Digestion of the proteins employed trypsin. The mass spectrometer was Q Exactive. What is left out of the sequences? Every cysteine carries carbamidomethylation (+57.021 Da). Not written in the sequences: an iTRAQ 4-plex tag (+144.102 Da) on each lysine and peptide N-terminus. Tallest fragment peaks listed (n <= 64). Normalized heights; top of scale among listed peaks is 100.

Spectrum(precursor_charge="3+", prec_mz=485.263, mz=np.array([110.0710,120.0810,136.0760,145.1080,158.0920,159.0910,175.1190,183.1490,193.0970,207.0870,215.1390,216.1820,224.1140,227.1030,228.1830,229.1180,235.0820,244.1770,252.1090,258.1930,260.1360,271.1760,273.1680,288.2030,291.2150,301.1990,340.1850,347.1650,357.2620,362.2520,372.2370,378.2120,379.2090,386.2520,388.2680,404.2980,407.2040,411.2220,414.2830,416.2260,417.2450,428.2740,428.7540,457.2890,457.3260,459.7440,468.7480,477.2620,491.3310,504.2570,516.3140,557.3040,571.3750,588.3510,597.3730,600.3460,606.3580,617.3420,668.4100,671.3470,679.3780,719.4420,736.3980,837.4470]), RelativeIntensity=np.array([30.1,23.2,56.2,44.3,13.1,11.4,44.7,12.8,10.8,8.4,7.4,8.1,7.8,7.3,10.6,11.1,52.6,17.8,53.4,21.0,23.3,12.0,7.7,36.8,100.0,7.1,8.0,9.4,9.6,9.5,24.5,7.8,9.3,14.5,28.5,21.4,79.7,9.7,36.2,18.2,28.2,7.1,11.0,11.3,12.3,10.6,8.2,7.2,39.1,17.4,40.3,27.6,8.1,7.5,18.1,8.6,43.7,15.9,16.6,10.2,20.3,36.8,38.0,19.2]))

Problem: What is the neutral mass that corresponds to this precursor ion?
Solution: With 1.00728 as the proton mass, (m/z − 1.00728) × 3 = 1452.767 Da.

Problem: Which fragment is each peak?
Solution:
- y1 +R, 175.1190
- y2 +L, 288.2030
- y3 +E, 417.2450
- y4 +V, 516.3140
- y5 +Y, 679.3780
- y6 +G, 736.3980
- y7 +T, 837.4470
- b1 +D, 260.1360
- b2 +F, 407.2040
- b3 +P, 504.2570
- b4 +L, 617.3420
- y1-NH3, 158.0920
- y2-NH3, 271.1760
- a2, 379.2090
- immonium F, 120.0810
- immonium Y, 136.0760
- intact tag, 145.1080

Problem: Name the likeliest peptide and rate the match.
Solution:
  DFPLTGYVELR (99%)

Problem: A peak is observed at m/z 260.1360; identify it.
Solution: m/z 260.1360 corresponds to b1, i.e. the first residue (D), charge 1+.

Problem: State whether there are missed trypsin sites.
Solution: There are none.

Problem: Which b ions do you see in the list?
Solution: b1, b2, b3 and b4.